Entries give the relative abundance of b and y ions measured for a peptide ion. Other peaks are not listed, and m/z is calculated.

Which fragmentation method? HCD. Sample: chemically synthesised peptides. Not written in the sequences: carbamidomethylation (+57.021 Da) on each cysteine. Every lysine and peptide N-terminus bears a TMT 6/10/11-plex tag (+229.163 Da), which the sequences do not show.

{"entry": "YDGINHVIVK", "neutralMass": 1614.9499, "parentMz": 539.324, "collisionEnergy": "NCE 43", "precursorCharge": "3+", "mz_values": [376.276, 393.234, 465.238, 475.344, 508.260, 514.772, 565.282, 588.428, 678.366, 687.497, 792.409, 929.468], "intensity_values": [789, 120, 160, 679, 380, 10, 519, 759, 380, 170, 999, 20], "assignment": ["y1", "b1", "b6++", "y2", "b2", "b7++", "b3", "y3", "b4", "y4", "b5", "b6"]}

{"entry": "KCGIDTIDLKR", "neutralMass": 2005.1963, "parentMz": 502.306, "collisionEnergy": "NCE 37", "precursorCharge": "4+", "mz_values": [175.119, 266.692, 294.218, 323.234, 374.233, 380.748, 402.744, 437.290, 459.286, 487.813, 516.799, 545.327, 567.323, 601.869, 611.369, 623.865, 630.380, 645.461, 681.379, 710.395, 737.921, 760.488, 974.620], "intensity_values": [240, 10, 40, 999, 30, 30, 70, 10, 70, 400, 679, 90, 270, 20, 200, 60, 50, 10, 649, 70, 20, 20, 10], "assignment": ["y1", "y2++", "b1++", "y3++", "b2++", "y4++", "b3++", "y5++", "b4++", "y6++", "b5++", "y7++", "b6++", "y8++", "b10+++", "b7++", "y9++", "y3", "b8++", "y10++", "b9++", "y4", "y6"]}

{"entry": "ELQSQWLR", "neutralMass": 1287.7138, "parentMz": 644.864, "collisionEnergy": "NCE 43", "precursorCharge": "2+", "mz_values": [175.119, 288.203, 359.213, 472.297, 474.282, 600.355, 602.341, 687.387, 689.373, 815.446, 817.432, 930.516, 1001.525], "intensity_values": [999, 130, 749, 529, 100, 549, 50, 310, 90, 350, 90, 190, 30], "assignment": ["y1", "y2", "b1", "b2", "y3", "b3", "y4", "b4", "y5", "b5", "y6", "y7", "b6"]}

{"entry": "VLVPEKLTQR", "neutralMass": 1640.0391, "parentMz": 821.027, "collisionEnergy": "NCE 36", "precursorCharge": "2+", "mz_values": [175.119, 303.178, 329.239, 404.225, 437.787, 442.323, 517.309, 541.391, 550.835, 562.876, 600.369, 619.418, 656.911, 669.942, 733.971, 767.486, 874.567, 1003.610, 1100.662, 1124.744, 1199.731, 1237.828, 1312.815, 1466.935], "intensity_values": [180, 30, 609, 30, 40, 769, 20, 659, 140, 20, 70, 30, 60, 40, 80, 180, 180, 30, 999, 20, 280, 20, 490, 80], "assignment": ["y1", "y2", "b1", "y3", "y5++", "b2", "y4", "b3", "y7++", "b6++", "y8++", "b7++", "y9++", "b8++", "b9++", "b5", "y5", "y6", "y7", "b6", "y8", "b7", "y9", "b9"]}

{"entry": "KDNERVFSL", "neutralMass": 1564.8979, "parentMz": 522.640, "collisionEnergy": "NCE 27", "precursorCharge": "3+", "mz_values": [132.102, 219.134, 294.218, 351.731, 366.202, 408.753, 473.274, 551.324, 621.372, 674.393, 717.909, 864.457], "intensity_values": [74, 166, 74, 999, 19, 55, 204, 19, 37, 37, 37, 185], "assignment": ["y1", "y2", "b1++", "b2++", "y3", "b3++", "b4++", "b5++", "y5", "b7++", "b8++", "y7"]}